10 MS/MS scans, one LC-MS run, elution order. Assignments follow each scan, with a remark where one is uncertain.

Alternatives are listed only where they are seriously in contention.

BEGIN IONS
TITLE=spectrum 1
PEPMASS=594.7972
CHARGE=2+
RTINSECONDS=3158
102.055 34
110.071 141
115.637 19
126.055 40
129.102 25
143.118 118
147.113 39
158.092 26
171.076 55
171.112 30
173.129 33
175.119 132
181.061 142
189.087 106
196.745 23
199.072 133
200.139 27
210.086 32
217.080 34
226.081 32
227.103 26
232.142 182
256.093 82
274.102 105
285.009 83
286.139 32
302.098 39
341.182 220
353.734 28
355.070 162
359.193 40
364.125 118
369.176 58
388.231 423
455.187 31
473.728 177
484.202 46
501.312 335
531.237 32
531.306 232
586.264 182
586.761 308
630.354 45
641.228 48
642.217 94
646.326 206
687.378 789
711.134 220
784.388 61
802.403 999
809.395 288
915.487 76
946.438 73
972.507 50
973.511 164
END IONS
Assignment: ESGLN[Deamidated]GELGVGR
Match confidence: near certain, 99%
Mods: deamidation on N5 | Matched intensity: 54%
Explained peaks:
102.06  a1
143.12  internal GL-CO
158.09  y1-NH3
171.11  internal GL
175.12  y1
189.09  a2
199.07  b2-H2O
217.08  b2
232.14  y2
256.09  b3-H2O
274.10  b3
286.14  internal GLN[Deamidated]
302.10  internal N[Deamidated]GE
369.18  b4-H2O
388.23  y4
484.20  b5-H2O
501.31  y5
630.35  y6
687.38  y7
784.39  y8-H2O
802.40  y8
915.49  y9
972.51  y10

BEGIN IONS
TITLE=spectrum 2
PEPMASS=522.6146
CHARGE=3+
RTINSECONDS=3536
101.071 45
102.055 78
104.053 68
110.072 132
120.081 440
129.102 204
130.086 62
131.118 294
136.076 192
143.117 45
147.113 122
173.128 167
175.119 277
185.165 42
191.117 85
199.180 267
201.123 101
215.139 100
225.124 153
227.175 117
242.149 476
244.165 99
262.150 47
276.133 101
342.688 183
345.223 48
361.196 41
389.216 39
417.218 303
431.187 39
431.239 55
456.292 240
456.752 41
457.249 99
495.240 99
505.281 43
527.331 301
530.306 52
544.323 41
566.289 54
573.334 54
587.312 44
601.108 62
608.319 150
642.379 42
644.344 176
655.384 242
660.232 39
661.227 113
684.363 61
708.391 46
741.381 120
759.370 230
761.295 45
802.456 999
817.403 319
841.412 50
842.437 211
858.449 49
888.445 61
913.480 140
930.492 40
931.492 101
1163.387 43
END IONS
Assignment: M[Oxidation]PIHLVVDNINQR via the M+1 peak
Match confidence: very likely, 85%
Lower-ranked matches: MP[Oxidation]IHLVVDNINQR via the M+1 peak - long shot, 15%
Mods: oxidation on M1 | Matched intensity: 20%
Explained peaks (top candidate):
101.07  immonium Q
104.05  immonium M
110.07  immonium H
175.12  y1
417.22  y3
431.24  b4-CH4SO
495.24  b4
530.31  y4
544.32  b5-CH4SO
566.29  b10-NH3++
608.32  b5
644.34  y5
759.37  y6
841.41  y7-NH3
858.45  y7

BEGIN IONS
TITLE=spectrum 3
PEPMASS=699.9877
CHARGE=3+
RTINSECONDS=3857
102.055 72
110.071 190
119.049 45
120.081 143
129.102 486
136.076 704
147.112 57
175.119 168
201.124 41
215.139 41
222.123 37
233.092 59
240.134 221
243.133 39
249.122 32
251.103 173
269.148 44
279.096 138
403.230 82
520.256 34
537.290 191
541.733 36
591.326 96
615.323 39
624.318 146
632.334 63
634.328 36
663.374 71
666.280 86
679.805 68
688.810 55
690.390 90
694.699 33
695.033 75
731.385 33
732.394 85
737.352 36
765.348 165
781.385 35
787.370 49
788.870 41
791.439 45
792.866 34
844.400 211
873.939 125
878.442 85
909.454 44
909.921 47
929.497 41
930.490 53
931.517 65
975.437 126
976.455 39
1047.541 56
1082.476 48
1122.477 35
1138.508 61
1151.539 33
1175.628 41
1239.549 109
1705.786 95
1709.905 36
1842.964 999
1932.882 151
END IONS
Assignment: YDLESIHTYMGYSPQHR via the M+1 peak
Match confidence: near certain, 99%
Mods: none | Matched intensity: 39%
Explained peaks:
102.06  immonium E
110.07  immonium H
136.08  immonium Y
175.12  y1
251.10  a2
269.15  y4++
279.10  b2
520.26  y4-NH3
537.29  y4
624.32  y5
679.81  y11-H2O++
688.81  y11++
787.37  y6
788.87  y13++
844.40  y7
909.92  y15++
975.44  y8
1138.51  y9
1239.55  y10
1705.79  y14

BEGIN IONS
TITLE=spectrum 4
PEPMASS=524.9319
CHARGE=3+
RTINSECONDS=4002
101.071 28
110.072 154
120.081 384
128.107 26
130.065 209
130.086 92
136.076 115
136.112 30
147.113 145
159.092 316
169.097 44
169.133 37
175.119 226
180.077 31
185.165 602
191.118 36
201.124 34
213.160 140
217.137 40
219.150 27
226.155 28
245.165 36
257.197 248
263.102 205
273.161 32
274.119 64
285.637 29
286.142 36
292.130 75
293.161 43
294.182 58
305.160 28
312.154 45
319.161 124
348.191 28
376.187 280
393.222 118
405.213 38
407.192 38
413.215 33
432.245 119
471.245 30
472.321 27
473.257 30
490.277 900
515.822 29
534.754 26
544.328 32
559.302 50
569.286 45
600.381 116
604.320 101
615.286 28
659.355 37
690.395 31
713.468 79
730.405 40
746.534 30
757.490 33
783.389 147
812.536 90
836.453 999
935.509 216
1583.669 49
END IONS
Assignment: [Delta:H(2)C(2)]-IGDKEVDWNPAFR
Match confidence: very likely, 85%
Lower-ranked matches: something unlisted - long shot, 15%
Mods: an acetaldehyde adduct on the N-terminus | Matched intensity: 31%
Explained peaks:
120.08  immonium F
159.09  immonium W
169.13  a2
175.12  y1
305.16  y2-NH3
312.15  b3
393.22  y3
473.26  y4-NH3
490.28  y4
569.29  b5
604.32  y5
783.39  b7

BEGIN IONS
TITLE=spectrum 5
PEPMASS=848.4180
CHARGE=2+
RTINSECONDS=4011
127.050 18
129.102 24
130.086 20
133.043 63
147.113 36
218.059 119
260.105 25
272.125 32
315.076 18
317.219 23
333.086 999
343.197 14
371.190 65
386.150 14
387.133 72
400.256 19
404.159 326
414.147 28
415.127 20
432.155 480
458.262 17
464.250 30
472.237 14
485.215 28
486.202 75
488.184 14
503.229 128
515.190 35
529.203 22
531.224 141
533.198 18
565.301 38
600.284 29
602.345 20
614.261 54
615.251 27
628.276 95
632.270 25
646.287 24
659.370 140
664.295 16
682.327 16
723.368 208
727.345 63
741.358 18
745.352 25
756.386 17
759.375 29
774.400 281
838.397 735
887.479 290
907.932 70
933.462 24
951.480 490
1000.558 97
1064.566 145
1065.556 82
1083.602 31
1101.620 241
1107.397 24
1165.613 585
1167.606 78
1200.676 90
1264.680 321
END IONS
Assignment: C[Carbamidomethyl]GDVVTLLN[Deamidated]GTTM[Oxidation]GIK
Match confidence: near certain, 99%
Mods: carbamidomethylation on C1, deamidation on N9 and oxidation on M13 | Matched intensity: 86%
Explained peaks:
129.10  y1-H2O
130.09  y1-NH3
133.04  a1
147.11  y1
218.06  b2
272.13  internal GDV
315.08  b3-H2O
317.22  y3
333.09  b3
371.19  internal GDVV
400.26  y4-CH4SO
404.16  a4
414.15  b4-H2O
432.16  b4
464.25  y4
503.23  a5
531.22  b5
565.30  y5
614.26  b6-H2O
632.27  b6
659.37  y7-CH4SO
723.37  y7
727.35  b7-H2O
745.35  b7
774.40  y8-CH4SO
838.40  y8
887.48  y9-CH4SO
933.46  y9-H2O
951.48  y9
1064.57  y10
1101.62  y11-CH4SO
1165.61  y11
1200.68  y12-CH4SO
1264.68  y12

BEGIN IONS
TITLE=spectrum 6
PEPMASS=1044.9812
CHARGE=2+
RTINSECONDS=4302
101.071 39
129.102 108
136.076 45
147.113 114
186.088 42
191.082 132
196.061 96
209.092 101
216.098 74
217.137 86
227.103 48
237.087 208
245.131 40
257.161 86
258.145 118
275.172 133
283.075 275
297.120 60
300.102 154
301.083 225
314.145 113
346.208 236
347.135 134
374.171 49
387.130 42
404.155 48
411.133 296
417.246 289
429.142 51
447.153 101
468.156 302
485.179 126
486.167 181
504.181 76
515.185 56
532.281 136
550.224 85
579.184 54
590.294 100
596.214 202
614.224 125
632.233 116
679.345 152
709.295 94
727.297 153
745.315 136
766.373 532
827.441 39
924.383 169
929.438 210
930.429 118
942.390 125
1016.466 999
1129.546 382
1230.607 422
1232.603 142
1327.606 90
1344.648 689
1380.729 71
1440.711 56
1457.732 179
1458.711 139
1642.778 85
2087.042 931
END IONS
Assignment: [Acetyl]-EM[Oxidation]QGQLNTLSYSFDAAQK
Match confidence: toss-up, 55%
Lower-ranked matches: something unlisted - toss-up, 45%
Explained peaks:
101.07  immonium Q
129.10  y1-H2O
136.08  immonium Y
147.11  y1
186.09  internal QG
216.10  internal NT
257.16  y2-H2O
258.15  y2-NH3
275.17  y2
301.08  b2-H2O
314.15  internal QGQ
346.21  y3
417.25  y4
429.14  b3-H2O
447.15  b3
486.17  b4-H2O
504.18  b4
532.28  y5
614.22  b5-H2O
632.23  b5
679.35  y6
727.30  b6-H2O
745.32  b6
766.37  y7
929.44  y8
942.39  b8-H2O
1016.47  y9
1129.55  y10
1230.61  y11
1327.61  y12-NH3
1344.65  y12
1440.71  y13-NH3
1457.73  y13
1642.78  y15

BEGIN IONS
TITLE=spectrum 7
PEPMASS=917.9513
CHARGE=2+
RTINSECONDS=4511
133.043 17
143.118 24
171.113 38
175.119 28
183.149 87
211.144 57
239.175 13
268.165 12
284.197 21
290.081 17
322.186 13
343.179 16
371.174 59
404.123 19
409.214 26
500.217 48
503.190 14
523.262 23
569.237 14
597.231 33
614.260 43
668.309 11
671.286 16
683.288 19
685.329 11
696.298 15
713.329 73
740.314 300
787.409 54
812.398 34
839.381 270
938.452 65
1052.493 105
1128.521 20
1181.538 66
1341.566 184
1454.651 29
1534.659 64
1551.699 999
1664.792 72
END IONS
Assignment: GLIPLC[Carbamidomethyl]ENVVGC[Carbamidomethyl]NSFR
Match confidence: near certain, 99%
Mods: carbamidomethylation on C6 and carbamidomethylation on C12 | Matched intensity: 89%
Explained peaks:
133.04  immonium C(cam)
143.12  a2
171.11  b2
175.12  y1
183.15  internal IP-CO
211.14  internal IP
284.20  b3
290.08  internal C[Carbamidomethyl]E
322.19  y2
371.17  internal PLC[Carbamidomethyl]
404.12  internal C[Carbamidomethyl]EN
500.22  internal PLC[Carbamidomethyl]E
503.19  internal C[Carbamidomethyl]ENV
523.26  y4
614.26  internal PLC[Carbamidomethyl]EN
671.29  y11++
683.29  y5
713.33  internal PLC[Carbamidomethyl]ENV
740.31  y6
839.38  y7
938.45  y8
1052.49  y9
1181.54  y10
1341.57  y11
1454.65  y12
1551.70  y13
1664.79  y14

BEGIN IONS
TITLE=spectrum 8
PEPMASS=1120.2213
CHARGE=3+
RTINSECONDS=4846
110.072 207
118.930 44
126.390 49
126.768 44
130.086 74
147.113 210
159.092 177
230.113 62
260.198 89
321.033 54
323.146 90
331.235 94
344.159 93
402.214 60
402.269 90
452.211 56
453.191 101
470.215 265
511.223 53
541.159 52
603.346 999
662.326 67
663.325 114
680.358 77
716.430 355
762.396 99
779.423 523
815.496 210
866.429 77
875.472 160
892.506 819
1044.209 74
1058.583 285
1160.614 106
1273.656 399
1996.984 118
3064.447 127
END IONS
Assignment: QGHFPLVIWQTGSGTQTN[Deamidated]MNTNEVISNAAIK via the M+1 peak
Match confidence: long shot, 35%
Lower-ranked matches: QGHFPLVIWQTGSGTQTNMNTNEVISNAAIK via the M+2 peak - long shot, 20%; QGHFPLVIWQTGSGTQ[Deamidated]TNMNTNEVISNAAIK via the M+1 peak - long shot, 15%; QGHFPLVIWQ[Deamidated]TGSGTQTNMNTNEVISNAAIK via the M+1 peak - long shot, 15%; something unlisted - long shot, 15%
Explained peaks (top candidate):
110.07  immonium H
130.09  y1-NH3
147.11  y1
159.09  immonium W
230.11  internal QT
260.20  y2
323.15  b3
331.24  y3
344.16  internal SNAA
402.27  y4
452.21  b4-H2O
453.19  b4-NH3
470.22  b4
603.35  y6
663.33  b6-NH3
680.36  b6
716.43  y7
762.40  b7-NH3
779.42  b7
815.50  y8
875.47  b8-NH3
892.51  b8
1058.58  y10
1273.66  y12

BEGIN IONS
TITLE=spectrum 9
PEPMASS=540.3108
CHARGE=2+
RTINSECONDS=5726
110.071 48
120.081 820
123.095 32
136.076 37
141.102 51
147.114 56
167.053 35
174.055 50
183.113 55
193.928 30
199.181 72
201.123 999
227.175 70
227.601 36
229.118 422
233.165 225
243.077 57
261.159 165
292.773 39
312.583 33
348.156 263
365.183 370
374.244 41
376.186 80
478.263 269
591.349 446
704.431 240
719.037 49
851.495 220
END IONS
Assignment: DLFLLIW[Dioxidation]K
Match confidence: very likely, 90%
Mods: dioxidation on W7 | Matched intensity: 90%
Explained peaks:
120.08  immonium F
147.11  y1
199.18  internal LL-CO
201.12  a2
227.18  internal LL
229.12  b2
233.17  internal LF-CO
261.16  internal LF
348.16  y2-NH3
365.18  y2
374.24  internal LFL
376.19  b3
478.26  y3
591.35  y4
704.43  y5
851.50  y6

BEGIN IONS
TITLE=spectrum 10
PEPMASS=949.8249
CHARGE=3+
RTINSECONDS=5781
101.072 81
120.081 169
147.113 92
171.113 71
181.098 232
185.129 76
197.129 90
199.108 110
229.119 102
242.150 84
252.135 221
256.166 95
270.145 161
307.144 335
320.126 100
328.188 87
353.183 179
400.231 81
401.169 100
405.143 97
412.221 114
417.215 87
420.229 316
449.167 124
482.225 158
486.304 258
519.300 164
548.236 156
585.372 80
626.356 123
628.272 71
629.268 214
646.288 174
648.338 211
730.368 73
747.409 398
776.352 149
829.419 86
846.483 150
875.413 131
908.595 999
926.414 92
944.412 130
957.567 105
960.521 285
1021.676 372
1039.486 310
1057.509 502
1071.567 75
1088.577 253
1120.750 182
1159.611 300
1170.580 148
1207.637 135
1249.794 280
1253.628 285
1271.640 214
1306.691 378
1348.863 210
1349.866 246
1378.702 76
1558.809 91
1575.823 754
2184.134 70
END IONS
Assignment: QLQEM[Oxidation]PSNLLTPTAFAQNVVEVLC[Carbamidomethyl]K via the M+1 peak
Match confidence: near certain, 99%
Mods: oxidation on M5 and carbamidomethylation on C24 | Matched intensity: 67%
Explained peaks:
101.07  a1
120.08  immonium F
147.11  y1
171.11  internal TP-CO
181.10  internal TP-H2O
199.11  internal TP
229.12  internal VE
242.15  b2
252.14  internal PTA-H2O
270.15  internal PTA
307.14  y2
328.19  internal VVE
353.18  b3-NH3
405.14  internal QEM[Oxidation]
412.22  internal PSNL
417.22  internal PTAF
420.23  y3
482.23  b4-NH3
519.30  y4
626.36  internal PSNLLT
628.27  b5-H2O
629.27  b5-NH3
646.29  b5
648.34  y5
747.41  y6
846.48  y7
926.41  b8-H2O
944.41  b8
960.52  y8
1039.49  b9-H2O
1057.51  b9
1071.57  y9-NH3
1088.58  y9
1159.61  y10
1170.58  b10
1207.64  b11-CH4SO
1253.63  b11-H2O
1271.64  b11
1306.69  y11
1558.81  y14-NH3
1575.82  y14
2184.13  y20-NH3

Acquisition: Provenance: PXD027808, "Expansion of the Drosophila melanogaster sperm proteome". Derived from Drosophila melanogaster. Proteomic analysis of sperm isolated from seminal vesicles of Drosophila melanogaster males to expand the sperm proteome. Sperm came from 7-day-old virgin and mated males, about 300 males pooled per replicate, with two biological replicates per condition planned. Conditions of this sample: strain: w1118; material: sperm from seminal vesicles; time: 7 days old; medium: cornmeal medium. The digestion used trypsin. Recorded on Q Exactive.